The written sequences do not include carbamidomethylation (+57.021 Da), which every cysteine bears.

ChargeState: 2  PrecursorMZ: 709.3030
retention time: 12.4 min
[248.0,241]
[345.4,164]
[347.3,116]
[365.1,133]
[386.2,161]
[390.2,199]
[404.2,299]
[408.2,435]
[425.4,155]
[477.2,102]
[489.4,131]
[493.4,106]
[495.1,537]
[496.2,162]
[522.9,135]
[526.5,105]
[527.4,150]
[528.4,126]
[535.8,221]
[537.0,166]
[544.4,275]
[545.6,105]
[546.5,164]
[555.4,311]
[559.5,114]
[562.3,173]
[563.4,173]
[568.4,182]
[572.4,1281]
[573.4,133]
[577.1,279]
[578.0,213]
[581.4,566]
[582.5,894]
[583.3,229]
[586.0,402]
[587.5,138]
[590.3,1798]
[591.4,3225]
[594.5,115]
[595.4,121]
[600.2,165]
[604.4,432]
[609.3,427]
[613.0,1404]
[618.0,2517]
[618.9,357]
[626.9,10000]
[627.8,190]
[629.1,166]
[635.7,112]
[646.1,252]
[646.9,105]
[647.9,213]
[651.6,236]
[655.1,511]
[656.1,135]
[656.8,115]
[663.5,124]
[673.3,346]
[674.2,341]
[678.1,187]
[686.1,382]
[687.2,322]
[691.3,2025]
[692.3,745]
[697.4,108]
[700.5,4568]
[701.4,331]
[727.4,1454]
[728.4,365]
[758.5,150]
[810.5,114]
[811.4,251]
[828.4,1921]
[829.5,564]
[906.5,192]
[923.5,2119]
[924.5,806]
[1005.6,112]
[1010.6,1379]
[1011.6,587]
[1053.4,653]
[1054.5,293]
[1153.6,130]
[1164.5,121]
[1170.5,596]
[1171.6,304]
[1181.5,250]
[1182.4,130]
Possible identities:
1. CSCSPVHPQQAF (very high)
Molecular formula: C59H88N18O19S2; Calculated monoisotopic mass: 1416.5915 Da; Mass error: -0.0 ppm; Cleavages seen: 8 of 11; Neutral mass: 1416.591 Da; Stretches of unproven order: C1-S2, P5-V6, P8-Q9
Fragment assignments: 590.3: y5, 727.4: y6 +H, 923.5: y8 +PV, 1010.6: y9 +S, 1170.5: y10 +C, 586.0: y10^2, 248.0: b2 +CS, 408.2: b3 +C, 495.1: b4 +S, 691.3: b6 +PV, 828.4: b7 +H, 1053.4: b9 +PQ, 1181.5: b10 +Q, 591.4: b10^2, 626.9: b11^2 +A, 572.4: y5-H2O, 673.3: b6-H2O, 582.5: b10-H2O^2, 618.0: b11-H2O^2, 700.5: precursor-H2O^2, 496.2: b4 isotope, 692.3: b6 isotope, 728.4: y6 isotope, 829.5: b7 isotope, 924.5: y8 isotope, 1011.6: y9 isotope, 1054.5: b9 isotope, 1171.6: y10 isotope, 1182.4: b10 isotope

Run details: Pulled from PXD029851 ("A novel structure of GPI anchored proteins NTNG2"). The sample was obtained from Homo sapiens. Experimental condition: strain: Expi293F; material: purified protein from PI-PLC-released cell supernatant; genotype: transient expression of HA-NTNG2; extract: HA affinity purification, in-gel chymotrypsin digest. The proteins underwent chymotrypsin digestion. The measurements were made on LTQ Orbitrap Velos. Low-resolution MS/MS; allow 0.5 m/z on fragment masses.